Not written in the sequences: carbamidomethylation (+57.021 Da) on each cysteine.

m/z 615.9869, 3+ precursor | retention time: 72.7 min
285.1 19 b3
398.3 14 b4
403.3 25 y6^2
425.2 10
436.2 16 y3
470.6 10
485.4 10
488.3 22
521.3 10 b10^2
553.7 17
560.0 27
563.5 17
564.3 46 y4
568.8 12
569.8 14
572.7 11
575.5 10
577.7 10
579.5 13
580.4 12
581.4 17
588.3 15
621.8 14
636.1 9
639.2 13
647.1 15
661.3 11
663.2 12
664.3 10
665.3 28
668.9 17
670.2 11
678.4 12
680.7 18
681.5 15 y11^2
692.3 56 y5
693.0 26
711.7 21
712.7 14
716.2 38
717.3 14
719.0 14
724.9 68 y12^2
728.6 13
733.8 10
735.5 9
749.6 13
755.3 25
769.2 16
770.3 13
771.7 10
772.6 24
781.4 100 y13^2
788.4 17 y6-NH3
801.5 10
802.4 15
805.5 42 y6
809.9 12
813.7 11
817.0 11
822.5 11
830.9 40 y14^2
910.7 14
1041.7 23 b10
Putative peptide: ANVISELNSILQQM(ox)NR [98%]
Modifications: oxidation on M14; Precursor mass error: -1.4 ppm; Matched intensity: 40%; Order taken from the database: A1-N2, E6-I10, M14-R16

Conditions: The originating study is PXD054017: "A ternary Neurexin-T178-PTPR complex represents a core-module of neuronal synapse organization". Organisms in this study: Mus musculus and Rattus norvegicus. The sample: material: brain membrane fraction; genotype: NRX3 knockout; treatment: affinity purification with anti-NRX3; method: Orbitrap Elite, CID top10. For digestion, trypsin was used. Tandem mass spectra were obtained by CID. Fragment m/z values are accurate only to about 0.5.